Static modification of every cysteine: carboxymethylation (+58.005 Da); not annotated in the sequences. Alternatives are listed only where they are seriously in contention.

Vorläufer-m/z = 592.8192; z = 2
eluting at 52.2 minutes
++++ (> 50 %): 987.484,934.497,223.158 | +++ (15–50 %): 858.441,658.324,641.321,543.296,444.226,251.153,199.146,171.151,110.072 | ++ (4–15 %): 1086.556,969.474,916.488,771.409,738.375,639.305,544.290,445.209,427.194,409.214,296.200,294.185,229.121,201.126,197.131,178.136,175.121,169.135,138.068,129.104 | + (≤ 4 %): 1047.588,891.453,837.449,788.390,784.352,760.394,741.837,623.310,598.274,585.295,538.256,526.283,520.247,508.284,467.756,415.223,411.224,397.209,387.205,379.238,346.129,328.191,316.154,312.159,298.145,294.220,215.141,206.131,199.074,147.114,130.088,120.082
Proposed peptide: HIPVVTEDFK (secure, 99%)
Monoisotopic mass: 1183.6237 Da
Intensity explained: 50%
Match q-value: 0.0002
Measured neutral mass: 1183.624 Da
Order taken from the database: none
Matched peaks: 110.072 is imm(H); 120.082 is imm(F); 129.104 is y1-H2O; 130.088 is y1-NH3; 147.114 is y1; 169.135 is int PV-CO; 197.131 is int PV; 201.126 is int VT; 223.158 is a2; 251.153 is b2; 294.185 is y2; 296.200 is int PVV; 346.129 is int TED; 409.214 is y3; 467.756 is y8(2+); 520.247 is y4-H2O; 538.256 is y4; 639.305 is y5; 641.321 is int PVVTED; 738.375 is y6; 837.449 is y7; 916.488 is y8-H2O; 934.497 is y8; 1047.588 is y9
Probably mixed in: VVESLDVGPDR, 2+, precursor 593.31. Ions: 175.121 is y1; 199.146 is b2; 328.191 is b3; 387.205 is y3; 415.223 is b4; 444.226 is y4; 543.296 is y5; 658.324 is y6; 771.409 is y7; 858.441 is y8; 987.484 is y9; 1086.556 is y10

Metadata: Sample origin: Sus scrofa. The sample: material: small intestinal submucosa; treatment: decellularized (commercial). The protease used was trypsin. Instrument used: Orbitrap Fusion.